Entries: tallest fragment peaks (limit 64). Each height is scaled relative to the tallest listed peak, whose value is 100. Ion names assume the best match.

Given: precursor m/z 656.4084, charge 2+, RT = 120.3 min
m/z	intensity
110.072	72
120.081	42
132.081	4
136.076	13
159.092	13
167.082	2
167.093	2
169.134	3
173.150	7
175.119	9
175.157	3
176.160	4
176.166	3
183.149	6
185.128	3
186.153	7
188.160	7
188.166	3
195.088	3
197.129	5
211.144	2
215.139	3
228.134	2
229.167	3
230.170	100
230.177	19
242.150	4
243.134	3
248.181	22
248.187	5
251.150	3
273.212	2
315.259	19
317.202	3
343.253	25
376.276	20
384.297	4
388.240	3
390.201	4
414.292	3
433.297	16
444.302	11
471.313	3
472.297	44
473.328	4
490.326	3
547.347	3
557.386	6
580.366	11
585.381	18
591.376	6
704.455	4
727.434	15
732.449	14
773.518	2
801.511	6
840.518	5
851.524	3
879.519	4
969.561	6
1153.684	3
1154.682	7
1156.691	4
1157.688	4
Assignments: 376.276 -> y1, 433.297 -> y2, 580.366 -> y3, 727.434 -> y4, 840.518 -> y5, 969.561 -> y6, 343.253 -> b1, 472.297 -> b2, 585.381 -> b3, 732.449 -> b4, 879.519 -> b5, 315.259 -> a1, 444.302 -> a2, 557.386 -> a3, 704.455 -> a4, 851.524 -> a5, 390.201 -> internal-EIF, 120.081 -> F immonium, 230.170 -> cleaved tag
Peptide call: [+229.1629]-LEIFFGK[+229.1629]
Estimated probability: 99%
Precursor error: +1.4 ppm
Matched intensity: 55%
Backbone bonds with an ion: 6 of 6
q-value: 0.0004
From protein: Interferon-induced 35 kDa protein (IFI35, P80217)
Taxon: Homo sapiens
Neutral mass: 1310.802 Da

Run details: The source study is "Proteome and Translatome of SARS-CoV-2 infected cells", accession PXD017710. The material is from Homo sapiens. Conditions of this sample: run type: fraction series; material: cells; fraction: 8. The peptides result from digestion with trypsin. The spectra come from Q Exactive HF, and fragmentation was by HCD.